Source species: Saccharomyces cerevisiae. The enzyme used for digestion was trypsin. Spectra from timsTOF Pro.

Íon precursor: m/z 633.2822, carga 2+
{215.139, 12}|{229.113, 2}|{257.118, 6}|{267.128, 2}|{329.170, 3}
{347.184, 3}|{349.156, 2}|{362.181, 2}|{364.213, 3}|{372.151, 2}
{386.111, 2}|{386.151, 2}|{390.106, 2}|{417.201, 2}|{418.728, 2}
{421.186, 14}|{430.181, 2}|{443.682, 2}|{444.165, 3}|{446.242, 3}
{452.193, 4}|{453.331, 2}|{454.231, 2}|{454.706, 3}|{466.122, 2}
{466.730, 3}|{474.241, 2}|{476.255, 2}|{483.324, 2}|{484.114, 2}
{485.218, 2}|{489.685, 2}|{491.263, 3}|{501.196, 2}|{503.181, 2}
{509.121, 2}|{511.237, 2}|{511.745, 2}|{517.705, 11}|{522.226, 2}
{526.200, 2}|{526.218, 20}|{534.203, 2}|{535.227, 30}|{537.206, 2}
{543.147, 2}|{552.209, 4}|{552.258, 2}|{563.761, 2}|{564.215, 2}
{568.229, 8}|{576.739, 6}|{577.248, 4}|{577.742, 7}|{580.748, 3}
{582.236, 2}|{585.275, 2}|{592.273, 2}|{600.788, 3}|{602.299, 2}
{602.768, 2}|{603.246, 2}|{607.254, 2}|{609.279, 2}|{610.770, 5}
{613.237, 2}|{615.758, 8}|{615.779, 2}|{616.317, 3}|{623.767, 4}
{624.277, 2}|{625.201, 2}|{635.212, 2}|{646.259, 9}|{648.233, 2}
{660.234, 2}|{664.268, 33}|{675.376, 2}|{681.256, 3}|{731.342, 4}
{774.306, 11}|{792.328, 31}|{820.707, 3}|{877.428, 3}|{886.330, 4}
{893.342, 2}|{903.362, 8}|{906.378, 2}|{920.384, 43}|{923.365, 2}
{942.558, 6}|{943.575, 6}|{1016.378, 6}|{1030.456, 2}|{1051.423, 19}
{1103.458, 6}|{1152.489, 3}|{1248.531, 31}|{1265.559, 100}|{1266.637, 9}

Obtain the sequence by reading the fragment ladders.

A precursor at m/z 633.2822 with charge 2+ means a neutral mass of 1264.550 Da.

Start at 19.018 (water plus a proton) and follow the y series from the C-terminus:
y? 421.186: +402.168 = unidentified residues
y? 535.227: +114.041 = N
y? 664.268: +129.041 = E
y? 792.328: +128.060 = Q
y? 920.384: +128.056 = Q
y? 1051.423: +131.039 = M
y? 1152.489: +101.066 = T
MH+ exceeds the last y ion by 113.07, corresponding to L/I

Take a proton (1.007) as the start and read the b series from the N-terminus:
b2 215.139: +214.132 = possibly L/I + T (order not shown)
b4 474.241: +259.102 = possibly C(+57.02) + V, or M + Q (order not shown)
b5 602.299: +128.058 = Q
b6 731.342: +129.043 = E

So far the sequence reads LTMQQEN(402.168 Da), with masses in place of the unread parts. Each L may be isoleucine.

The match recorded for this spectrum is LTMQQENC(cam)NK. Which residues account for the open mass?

C(cam)NK accounts for the 402.168 gap (calc. 402.169).
Whole peptide: calculated 1264.554 Da, measured 1264.550.

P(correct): 99%
Explained peaks:
m/z 215.139: b2
m/z 372.151: int(QEN)
m/z 421.186: y3
m/z 446.242: a4
m/z 452.193: y7-NH3^2
m/z 474.241: b4
m/z 517.705: y8-NH3^2
m/z 526.218: y8^2
m/z 535.227: y4
m/z 568.229: y9-NH3^2
m/z 576.739: y9^2
m/z 585.275: b5-NH3
m/z 602.299: b5
m/z 624.277: precursor-H2O^2
m/z 646.259: y5-H2O
m/z 664.268: y5
m/z 731.342: b6
m/z 774.306: y6-H2O
m/z 792.328: y6
m/z 903.362: y7-NH3
m/z 920.384: y7
m/z 1051.423: y8
m/z 1152.489: y9
m/z 1265.559: precursor